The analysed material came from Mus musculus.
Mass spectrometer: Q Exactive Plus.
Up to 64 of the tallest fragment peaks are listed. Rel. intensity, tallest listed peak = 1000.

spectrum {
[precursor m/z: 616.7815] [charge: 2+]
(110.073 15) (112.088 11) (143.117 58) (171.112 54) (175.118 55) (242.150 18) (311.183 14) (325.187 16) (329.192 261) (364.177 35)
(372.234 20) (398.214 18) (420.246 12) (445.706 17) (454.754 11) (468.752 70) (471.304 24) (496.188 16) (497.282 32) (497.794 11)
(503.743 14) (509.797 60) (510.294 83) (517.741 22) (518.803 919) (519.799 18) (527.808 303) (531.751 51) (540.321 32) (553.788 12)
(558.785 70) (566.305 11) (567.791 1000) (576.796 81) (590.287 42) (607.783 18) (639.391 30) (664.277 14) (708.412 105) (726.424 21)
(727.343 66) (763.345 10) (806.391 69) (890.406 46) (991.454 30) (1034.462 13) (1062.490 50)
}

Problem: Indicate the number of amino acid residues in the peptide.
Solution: Length: 10 residues.

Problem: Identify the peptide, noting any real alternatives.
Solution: KSRVS[Phospho]VS[Phospho]PGR
Assignment confidence: firm

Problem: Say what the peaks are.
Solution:
| m/z | ion |
|---|---|
| 567.791 | precursor-H3PO4^2 |
| 329.192 | y3 |
| 806.391 | b7-H3PO4 |
| 175.118 | y1 |
| 540.321 | b5-H3PO4 |
| 497.282 | y5-H3PO4 |
| 639.391 | b6-H3PO4 |
| 471.304 | b4 |
| 372.234 | b3 |
| 398.214 | y4-H3PO4 |
| 496.188 | y4 |
| 664.277 | y6-H3PO4 |
| 311.183 | y3-H2O |
| 503.743 | y9-H3PO4^2 |
| 112.088 | imm. R-NH3 |
| 763.345 | y7-H3PO4 |

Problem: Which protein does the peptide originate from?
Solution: Serine/arginine repetitive matrix protein 1 (Srrm1, Q52KI8), residues 423 to 432.

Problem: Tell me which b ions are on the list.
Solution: b3 and b4.

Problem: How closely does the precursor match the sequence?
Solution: Calculation gives m/z 616.7811, hence an error of +0.7 ppm.